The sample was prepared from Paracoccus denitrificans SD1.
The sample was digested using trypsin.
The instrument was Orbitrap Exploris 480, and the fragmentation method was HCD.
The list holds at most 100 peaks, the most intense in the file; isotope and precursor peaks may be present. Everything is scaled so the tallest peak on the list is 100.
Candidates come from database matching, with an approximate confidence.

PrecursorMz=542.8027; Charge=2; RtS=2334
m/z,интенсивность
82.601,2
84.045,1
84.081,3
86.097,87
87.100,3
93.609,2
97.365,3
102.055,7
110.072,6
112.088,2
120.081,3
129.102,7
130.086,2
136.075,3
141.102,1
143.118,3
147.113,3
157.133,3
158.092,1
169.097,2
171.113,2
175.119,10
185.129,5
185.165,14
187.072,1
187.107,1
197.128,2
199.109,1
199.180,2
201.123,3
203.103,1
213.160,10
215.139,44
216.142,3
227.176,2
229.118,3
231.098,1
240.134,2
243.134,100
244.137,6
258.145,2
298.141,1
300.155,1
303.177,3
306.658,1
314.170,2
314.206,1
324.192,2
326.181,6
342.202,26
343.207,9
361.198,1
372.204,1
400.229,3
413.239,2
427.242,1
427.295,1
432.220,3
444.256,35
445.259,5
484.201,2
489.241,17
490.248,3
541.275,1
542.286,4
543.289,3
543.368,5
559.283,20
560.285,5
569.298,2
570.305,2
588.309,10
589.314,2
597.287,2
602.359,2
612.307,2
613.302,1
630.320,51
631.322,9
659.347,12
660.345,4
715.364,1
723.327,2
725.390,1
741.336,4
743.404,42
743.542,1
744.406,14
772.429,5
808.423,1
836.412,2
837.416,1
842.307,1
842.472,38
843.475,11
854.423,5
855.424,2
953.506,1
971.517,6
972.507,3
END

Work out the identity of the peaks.
175.119 is y1+ +R, 444.256 is y4+ +TPA, 559.283 is y5+ +D, 630.320 is y6+ +A, 743.404 is y7+ +L, 372.204 is y7++, 842.472 is y8+ +V, 971.517 is y9+ +E, 243.134 is b2+ +LE, 342.202 is b3+ +V, 158.092 is y1-NH3+, 326.181 is y3-NH3+, 612.307 is y6-H2O+, 306.658 is y6-H2O++, 725.390 is y7-H2O+, 953.506 is y9-H2O+, 324.192 is b3-H2O+, 215.139 is a2+, 314.206 is a3+, 141.102 is internal-PA-CO, 157.133 is internal-LA-CO, 169.097 is internal-PA, 171.113 is internal-TP-CO, 185.129 is internal-LA, 185.165 is internal-VL-CO, 187.072 is internal-AD, 199.109 is internal-TP, 201.123 is internal-EV-CO, 213.160 is internal-VL, 229.118 is internal-EV, 300.155 is internal-LAD, 413.239 is internal-EVLA, 84.045 is Imm-E-H2O, 86.097 is Imm-L/I, 102.055 is Imm-E, 112.088 is Imm-R-NH3, 87.100 is Imm-L/I isotope, 216.142 is a2+ isotope, 244.137 is b2+ isotope, 343.207 is b3+ isotope, 445.259 is y4+ isotope, 560.285 is y5+ isotope, 631.322 is y6+ isotope, 744.406 is y7+ isotope, 843.475 is y8+ isotope

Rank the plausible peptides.
LEVLADTPAR (0.99)
Apparently also in the isolation window: EKPAEGEIIAVGEGAR/3 at m/z 542.62, with 258.145 is b2+, 303.177 is y3+, 432.220 is y4+, 489.241 is y5+, 588.309 is y6+, 659.347 is y7+, 741.336 is b7+, 772.429 is y8+, 854.423 is b8+